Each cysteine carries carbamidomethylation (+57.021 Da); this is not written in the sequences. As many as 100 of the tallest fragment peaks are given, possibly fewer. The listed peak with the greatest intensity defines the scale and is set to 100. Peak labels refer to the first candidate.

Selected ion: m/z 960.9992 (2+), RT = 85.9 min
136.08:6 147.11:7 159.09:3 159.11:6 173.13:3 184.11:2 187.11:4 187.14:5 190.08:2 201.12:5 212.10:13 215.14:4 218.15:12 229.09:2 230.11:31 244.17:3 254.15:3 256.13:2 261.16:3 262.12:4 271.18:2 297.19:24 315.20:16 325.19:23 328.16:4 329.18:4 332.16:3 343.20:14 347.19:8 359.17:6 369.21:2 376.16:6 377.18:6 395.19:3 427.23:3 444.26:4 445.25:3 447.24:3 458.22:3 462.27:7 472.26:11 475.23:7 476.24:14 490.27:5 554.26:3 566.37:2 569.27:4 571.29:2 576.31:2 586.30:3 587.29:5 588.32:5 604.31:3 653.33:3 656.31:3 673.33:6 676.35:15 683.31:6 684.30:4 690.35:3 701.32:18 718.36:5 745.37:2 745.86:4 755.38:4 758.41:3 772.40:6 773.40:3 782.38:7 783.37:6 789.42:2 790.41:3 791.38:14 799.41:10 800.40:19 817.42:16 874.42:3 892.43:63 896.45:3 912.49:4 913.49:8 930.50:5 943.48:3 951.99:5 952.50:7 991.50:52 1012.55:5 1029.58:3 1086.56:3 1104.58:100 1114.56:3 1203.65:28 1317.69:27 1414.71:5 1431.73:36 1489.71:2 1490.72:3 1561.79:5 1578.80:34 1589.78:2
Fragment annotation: 147.11 = y1, 218.15 = y2, 347.19 = y3, 476.24 = y4, 676.35 = y6, 791.38 = y7, 892.43 = y8, 991.50 = y9, 1104.58 = y10, 1203.65 = y11, 1317.69 = y12, 1431.73 = y13, 1578.80 = y14, 230.11 = b3, 343.20 = b4, 490.27 = b5, 604.31 = b6, 718.36 = b7, 817.42 = b8, 930.50 = b9, 1029.58 = b10, 201.12 = y2-NH3, 329.18 = y3-H2O, 458.22 = y4-H2O, 874.42 = y8-H2O, 1086.56 = y10-H2O, 1414.71 = y13-NH3, 1561.79 = y14-NH3, 212.10 = b3-H2O, 325.19 = b4-H2O, 472.26 = b5-H2O, 586.30 = b6-H2O, 587.29 = b6-NH3, 701.32 = b7-NH3, 799.41 = b8-H2O, 800.40 = b8-NH3, 912.49 = b9-H2O, 913.49 = b9-NH3, 1012.55 = b10-NH3, 315.20 = a4, 462.27 = a5, 951.99 = precursor-H2O++, 187.14 = TI-CO internal, 215.14 = TI internal, 229.09 = NN internal, 261.16 = IF internal, 262.12 = FN internal, 328.16 = NNV internal, 475.23 = FNNV internal, 952.50 = precursor-H2O++ iso1
Putative peptide: AGTIFNNVLVTDSIEEAK
Match confidence: almost certain
Modified residues: none
Elemental formula: C84H137N21O30
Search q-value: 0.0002
From protein: Calreticulin (WBGene00283483, A0A4X3PVM4)
Observed mass: 1919.984 Da
Stretches of unproven order: A1-T3, S13-I14

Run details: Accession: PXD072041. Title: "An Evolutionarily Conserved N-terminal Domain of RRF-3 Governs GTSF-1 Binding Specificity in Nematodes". Organisms in this study: Caenorhabditis briggsae and Pristionchus pacificus. Conditions of this sample: material: whole animals (gravid adults); genotype: wild type; treatment: IgG control (rabbit IgG); time: adult; extract: immunoprecipitation. Protease: trypsin. MS2 spectra: HCD, acquired on Q Exactive Plus.